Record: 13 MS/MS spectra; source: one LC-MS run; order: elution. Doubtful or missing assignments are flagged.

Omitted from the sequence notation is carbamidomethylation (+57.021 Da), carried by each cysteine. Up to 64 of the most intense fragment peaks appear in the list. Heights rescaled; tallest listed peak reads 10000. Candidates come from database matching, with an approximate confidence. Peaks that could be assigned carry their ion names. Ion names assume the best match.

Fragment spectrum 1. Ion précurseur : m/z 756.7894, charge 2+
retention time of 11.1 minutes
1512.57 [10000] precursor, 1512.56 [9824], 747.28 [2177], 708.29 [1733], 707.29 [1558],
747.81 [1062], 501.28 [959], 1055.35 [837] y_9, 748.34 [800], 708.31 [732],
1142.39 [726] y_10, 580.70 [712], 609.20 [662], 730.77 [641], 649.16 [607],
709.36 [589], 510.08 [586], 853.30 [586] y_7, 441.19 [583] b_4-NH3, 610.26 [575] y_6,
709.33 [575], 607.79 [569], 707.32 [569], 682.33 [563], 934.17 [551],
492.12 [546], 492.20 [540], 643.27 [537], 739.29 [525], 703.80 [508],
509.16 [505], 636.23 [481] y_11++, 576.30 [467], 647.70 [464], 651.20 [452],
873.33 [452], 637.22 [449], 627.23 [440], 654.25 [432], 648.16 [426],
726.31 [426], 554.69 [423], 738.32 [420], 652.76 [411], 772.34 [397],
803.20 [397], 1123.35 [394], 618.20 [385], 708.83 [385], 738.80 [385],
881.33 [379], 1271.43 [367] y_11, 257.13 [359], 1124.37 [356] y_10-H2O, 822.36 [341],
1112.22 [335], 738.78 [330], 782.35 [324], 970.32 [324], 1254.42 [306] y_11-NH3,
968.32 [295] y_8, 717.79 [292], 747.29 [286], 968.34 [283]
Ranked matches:
* QIESSDY(+79.97)DSSSSK, 0.90
Intensity explained: 28%
From protein: Inhibitor of growth protein 4 (ING4, Q9UNL4)
Position in protein: 115-127

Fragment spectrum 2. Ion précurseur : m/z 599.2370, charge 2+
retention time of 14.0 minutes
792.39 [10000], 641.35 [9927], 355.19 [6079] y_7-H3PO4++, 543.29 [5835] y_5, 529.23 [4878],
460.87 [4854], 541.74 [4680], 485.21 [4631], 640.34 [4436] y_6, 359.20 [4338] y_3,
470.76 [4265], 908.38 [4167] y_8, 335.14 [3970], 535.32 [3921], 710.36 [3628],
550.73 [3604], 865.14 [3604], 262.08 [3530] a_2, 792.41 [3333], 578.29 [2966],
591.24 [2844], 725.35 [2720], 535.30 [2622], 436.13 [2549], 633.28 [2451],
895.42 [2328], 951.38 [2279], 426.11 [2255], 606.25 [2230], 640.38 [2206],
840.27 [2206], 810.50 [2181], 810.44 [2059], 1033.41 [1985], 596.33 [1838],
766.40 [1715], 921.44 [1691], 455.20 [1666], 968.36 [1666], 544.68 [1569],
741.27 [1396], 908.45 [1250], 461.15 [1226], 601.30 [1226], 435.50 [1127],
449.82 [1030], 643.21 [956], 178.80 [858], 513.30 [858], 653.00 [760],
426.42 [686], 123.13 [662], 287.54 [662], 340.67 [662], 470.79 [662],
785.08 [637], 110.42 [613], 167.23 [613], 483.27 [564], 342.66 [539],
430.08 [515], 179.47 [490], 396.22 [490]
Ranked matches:
* CETS(+79.97)PPSSPR, 0.90
* CET(+79.97)SPPSSPR, 0.10
Intensity explained: 18%

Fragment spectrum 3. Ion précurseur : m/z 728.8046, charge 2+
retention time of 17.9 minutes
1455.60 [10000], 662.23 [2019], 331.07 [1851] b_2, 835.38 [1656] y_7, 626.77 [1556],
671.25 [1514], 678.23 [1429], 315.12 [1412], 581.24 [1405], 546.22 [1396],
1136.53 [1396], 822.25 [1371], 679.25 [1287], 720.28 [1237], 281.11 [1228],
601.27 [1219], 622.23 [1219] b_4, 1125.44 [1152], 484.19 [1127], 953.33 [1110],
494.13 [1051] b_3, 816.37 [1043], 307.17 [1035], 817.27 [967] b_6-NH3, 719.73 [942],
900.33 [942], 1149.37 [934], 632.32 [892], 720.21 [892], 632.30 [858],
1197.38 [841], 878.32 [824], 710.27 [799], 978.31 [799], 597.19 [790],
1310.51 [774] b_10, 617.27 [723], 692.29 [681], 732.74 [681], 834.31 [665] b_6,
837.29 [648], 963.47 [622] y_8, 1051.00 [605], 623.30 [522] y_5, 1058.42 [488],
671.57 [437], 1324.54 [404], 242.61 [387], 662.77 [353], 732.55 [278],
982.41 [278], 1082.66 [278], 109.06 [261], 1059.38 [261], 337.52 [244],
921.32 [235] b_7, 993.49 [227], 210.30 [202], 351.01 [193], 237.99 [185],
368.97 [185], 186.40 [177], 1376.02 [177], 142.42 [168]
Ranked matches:
* SY(+79.97)YKPDSPEYK, 0.90
* SYY(+79.97)KPDSPEYK, 0.10
Intensity explained: 16%
From protein: Protein polybromo-1 (PBRM1, Q86U86)
Position in protein: 125-135

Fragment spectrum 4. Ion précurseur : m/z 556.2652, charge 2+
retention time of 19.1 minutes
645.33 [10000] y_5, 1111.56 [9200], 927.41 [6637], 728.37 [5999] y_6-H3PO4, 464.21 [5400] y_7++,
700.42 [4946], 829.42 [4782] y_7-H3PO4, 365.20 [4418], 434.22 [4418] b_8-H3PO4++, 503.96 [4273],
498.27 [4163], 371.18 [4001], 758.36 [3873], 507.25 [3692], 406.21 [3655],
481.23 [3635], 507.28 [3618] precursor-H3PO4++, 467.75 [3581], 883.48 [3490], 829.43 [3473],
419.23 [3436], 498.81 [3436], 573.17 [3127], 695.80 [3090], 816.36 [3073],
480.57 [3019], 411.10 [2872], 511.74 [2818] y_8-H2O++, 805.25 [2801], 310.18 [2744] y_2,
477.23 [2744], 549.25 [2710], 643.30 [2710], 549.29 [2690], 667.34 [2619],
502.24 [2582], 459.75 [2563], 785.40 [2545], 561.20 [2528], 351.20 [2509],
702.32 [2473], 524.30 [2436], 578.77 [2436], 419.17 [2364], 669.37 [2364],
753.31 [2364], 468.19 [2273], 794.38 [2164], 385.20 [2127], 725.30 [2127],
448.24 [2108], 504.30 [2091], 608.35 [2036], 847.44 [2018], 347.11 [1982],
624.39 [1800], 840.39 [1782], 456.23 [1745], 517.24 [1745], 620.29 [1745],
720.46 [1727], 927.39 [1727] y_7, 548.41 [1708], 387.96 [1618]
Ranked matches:
* ALTT(+79.97)PTHYK, 0.90
* ALTTPT(+79.97)HYK, 0.05
Intensity explained: 20%
From protein: Nuclear pore complex protein Nup98-Nup96 (NUP98, P52948)
Position in protein: 543-551

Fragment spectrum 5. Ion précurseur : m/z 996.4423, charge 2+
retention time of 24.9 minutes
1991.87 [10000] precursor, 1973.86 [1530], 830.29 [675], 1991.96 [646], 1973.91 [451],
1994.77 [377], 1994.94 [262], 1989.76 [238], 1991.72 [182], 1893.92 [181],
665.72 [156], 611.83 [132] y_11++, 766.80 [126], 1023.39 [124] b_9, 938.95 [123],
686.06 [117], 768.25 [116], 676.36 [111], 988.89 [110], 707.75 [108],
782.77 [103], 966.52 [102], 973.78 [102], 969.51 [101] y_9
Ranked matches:
* ETEGADS(+79.97)PRPEDSGIVPR, 0.55
* ET(+79.97)EGADSPRPEDSGIVPR, 0.05

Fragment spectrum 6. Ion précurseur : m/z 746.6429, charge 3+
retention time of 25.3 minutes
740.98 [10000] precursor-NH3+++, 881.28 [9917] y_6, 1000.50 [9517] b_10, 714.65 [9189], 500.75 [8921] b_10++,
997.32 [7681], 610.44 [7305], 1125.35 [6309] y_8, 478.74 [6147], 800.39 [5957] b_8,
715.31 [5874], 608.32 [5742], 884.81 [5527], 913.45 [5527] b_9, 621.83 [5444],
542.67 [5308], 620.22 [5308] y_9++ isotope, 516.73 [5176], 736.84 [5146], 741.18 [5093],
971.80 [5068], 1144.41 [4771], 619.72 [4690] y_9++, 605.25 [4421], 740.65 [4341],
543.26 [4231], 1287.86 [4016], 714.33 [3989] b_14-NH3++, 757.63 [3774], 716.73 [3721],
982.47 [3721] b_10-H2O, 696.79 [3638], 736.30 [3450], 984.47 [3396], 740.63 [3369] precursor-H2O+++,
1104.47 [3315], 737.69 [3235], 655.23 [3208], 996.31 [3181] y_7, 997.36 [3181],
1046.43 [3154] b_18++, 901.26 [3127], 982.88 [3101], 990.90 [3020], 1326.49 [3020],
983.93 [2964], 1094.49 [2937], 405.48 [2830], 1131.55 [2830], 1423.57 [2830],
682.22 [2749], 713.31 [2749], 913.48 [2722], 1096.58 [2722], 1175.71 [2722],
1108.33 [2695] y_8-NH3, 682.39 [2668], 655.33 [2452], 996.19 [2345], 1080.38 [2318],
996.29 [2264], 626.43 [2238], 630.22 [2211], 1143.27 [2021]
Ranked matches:
* KPAESETGLSLEDSDCY(+79.97)EK, 0.90
Intensity explained: 31%
From protein: RNA-binding protein 20 (RBM20, Q5T481)
Position in protein: 1009-1027

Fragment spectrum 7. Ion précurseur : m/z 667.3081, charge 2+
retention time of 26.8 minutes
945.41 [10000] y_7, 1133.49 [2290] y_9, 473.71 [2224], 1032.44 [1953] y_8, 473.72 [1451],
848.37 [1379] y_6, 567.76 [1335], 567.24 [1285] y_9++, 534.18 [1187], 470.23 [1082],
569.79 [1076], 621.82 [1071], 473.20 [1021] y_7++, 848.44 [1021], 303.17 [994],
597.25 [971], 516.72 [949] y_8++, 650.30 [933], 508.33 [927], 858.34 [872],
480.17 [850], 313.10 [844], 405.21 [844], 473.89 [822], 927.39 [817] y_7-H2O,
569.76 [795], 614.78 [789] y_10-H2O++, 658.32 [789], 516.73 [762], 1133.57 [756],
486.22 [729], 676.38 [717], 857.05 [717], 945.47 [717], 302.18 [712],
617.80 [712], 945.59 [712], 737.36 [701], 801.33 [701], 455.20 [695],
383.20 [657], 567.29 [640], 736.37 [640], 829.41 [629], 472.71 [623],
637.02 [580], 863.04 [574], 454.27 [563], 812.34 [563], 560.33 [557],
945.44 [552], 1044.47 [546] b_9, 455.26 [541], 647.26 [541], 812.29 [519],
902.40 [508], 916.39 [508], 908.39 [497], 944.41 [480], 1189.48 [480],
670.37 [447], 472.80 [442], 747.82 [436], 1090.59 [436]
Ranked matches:
* SITSPTTLY(+79.97)DR, 0.95
Intensity explained: 34%
From protein: Retinoblastoma-like protein 2 (RBL2, Q08999)
Position in protein: 659-669

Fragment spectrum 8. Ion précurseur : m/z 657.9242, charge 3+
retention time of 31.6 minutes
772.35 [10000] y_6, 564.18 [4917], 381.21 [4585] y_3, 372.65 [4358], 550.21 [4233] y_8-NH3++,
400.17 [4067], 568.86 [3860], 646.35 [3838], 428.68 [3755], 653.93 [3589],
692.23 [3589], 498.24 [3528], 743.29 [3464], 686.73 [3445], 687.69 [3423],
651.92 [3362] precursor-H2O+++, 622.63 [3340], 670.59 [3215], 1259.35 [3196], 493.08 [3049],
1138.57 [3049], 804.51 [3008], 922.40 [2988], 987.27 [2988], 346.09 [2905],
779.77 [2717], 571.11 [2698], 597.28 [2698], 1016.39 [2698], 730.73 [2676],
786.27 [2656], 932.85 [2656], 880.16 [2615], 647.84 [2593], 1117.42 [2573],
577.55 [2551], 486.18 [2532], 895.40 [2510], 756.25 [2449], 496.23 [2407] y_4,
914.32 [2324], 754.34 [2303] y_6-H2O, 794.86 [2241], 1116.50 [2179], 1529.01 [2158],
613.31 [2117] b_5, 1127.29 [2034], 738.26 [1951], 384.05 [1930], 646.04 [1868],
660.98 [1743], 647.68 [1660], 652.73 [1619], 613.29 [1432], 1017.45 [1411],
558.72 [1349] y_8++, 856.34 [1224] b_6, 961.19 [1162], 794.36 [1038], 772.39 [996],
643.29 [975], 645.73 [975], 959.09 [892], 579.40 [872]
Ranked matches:
* VRENNY(+79.97)TY(+79.97)EFDFSK, 0.80
* VRENNY(+79.97)T(+79.97)YEFDFSK, 0.05
From protein: tRNA (guanine(37)-N(1))-methyltransferase (TRMT5, Q32P41)
Position in protein: 265-278

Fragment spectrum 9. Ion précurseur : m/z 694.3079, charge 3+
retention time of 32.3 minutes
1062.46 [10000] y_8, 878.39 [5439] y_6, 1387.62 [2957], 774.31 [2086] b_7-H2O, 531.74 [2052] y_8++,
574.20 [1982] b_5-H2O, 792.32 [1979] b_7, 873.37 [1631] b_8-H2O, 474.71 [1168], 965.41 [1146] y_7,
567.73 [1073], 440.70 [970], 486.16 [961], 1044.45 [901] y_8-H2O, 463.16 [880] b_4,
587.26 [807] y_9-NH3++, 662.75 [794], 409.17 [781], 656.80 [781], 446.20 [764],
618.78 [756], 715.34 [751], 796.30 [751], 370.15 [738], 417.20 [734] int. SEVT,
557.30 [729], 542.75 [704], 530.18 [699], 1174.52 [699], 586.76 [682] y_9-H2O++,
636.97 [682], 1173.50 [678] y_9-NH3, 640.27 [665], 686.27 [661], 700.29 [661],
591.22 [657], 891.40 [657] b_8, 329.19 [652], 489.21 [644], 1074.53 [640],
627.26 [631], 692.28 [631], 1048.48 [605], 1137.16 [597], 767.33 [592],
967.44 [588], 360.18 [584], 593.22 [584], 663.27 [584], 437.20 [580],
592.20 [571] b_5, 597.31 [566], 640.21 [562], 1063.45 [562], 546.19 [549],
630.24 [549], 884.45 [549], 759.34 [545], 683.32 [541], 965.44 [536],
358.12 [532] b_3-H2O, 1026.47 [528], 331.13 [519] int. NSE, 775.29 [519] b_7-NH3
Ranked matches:
* CTNSEVTVQPSPY(+79.97)LSYR, 0.60
* CTNSEVTVQPSPYLSY(+79.97)R, 0.30
From protein: Translation initiation factor eIF2 assembly protein (CDC123, O75794)
Position in protein: 289-305

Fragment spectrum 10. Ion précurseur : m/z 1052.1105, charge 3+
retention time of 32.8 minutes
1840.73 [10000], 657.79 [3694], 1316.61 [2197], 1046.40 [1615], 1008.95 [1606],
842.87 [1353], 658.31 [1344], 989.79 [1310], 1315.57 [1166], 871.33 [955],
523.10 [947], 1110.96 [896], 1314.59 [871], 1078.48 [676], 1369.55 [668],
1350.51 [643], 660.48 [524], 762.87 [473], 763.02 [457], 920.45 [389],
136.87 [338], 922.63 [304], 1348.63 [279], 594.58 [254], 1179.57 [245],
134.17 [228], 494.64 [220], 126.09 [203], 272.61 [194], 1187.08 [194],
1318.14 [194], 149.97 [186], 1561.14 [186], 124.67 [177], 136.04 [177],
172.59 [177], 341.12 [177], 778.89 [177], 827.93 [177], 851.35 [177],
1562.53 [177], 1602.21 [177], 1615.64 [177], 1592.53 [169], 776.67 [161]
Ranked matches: unknown

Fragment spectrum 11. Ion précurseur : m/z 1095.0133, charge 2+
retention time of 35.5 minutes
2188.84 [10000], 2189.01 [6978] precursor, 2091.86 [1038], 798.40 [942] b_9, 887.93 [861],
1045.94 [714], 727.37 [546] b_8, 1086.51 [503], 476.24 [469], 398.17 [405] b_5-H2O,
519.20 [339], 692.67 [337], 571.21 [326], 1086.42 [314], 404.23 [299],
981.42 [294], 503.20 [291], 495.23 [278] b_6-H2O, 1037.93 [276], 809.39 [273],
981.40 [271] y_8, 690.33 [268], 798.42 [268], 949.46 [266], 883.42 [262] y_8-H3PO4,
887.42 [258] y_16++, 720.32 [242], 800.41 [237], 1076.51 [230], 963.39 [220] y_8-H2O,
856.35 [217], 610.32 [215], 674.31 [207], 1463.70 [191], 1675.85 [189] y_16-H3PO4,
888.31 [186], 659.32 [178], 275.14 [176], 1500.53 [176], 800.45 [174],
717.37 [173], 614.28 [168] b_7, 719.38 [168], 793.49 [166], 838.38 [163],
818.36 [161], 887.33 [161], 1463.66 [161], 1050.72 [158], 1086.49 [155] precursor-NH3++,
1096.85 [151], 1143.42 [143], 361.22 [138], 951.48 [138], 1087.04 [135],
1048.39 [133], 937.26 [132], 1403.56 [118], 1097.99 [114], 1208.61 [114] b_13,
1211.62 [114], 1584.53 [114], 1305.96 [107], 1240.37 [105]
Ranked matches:
* GADTAPTLAPEALPS(+79.97)QGEVER, 0.90
Intensity explained: 32%
From protein: Proline-, glutamic acid- and leucine-rich protein 1 (PELP1, Q8IZL8)
Position in protein: 1019-1039

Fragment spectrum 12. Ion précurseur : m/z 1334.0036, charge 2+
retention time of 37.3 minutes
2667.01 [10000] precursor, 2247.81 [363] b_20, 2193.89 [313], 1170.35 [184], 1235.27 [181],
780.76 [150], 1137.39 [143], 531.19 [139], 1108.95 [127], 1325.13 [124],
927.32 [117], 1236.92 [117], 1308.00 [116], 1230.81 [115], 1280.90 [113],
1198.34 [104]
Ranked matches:
* STSGNDDSTS(+79.97)LDLEWEDEEGMNR, 0.15
* S(+79.97)TSGNDDSTSLDLEWEDEEGMNR, 0.10
* STSGNDDS(+79.97)TSLDLEWEDEEGMNR, 0.10
* STS(+79.97)GNDDSTSLDLEWEDEEGMNR, 0.10

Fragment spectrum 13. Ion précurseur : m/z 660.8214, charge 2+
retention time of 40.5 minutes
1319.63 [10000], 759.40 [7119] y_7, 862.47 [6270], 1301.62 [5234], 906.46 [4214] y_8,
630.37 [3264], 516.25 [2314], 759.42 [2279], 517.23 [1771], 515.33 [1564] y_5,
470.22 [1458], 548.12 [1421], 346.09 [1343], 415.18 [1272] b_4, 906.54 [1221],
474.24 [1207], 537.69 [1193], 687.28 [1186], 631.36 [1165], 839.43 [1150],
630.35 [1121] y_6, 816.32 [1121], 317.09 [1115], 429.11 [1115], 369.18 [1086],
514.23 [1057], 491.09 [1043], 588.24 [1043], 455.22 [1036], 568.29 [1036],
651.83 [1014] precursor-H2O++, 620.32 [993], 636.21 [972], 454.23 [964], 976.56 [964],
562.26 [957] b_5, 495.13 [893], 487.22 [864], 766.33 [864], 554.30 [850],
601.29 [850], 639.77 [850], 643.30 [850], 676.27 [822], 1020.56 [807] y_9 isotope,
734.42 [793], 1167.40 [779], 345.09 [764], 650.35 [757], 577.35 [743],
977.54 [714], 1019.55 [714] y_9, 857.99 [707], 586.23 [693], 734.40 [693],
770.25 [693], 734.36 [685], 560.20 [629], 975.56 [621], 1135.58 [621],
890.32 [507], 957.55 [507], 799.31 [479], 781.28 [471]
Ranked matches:
* GEDLFEDGGIIR, 0.90
Intensity explained: 20%
From protein: Peptidyl-prolyl cis-trans isomerase FKBP5 (FKBP5, Q13451)
Position in protein: 139-150

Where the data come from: The specimen is from Homo sapiens. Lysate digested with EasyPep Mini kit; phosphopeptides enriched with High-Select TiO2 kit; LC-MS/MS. Recorded for this sample: strain: HEK293T; material: cell lysate; extract: TiO2 phosphopeptide enrichment. The peptides result from digestion with trypsin.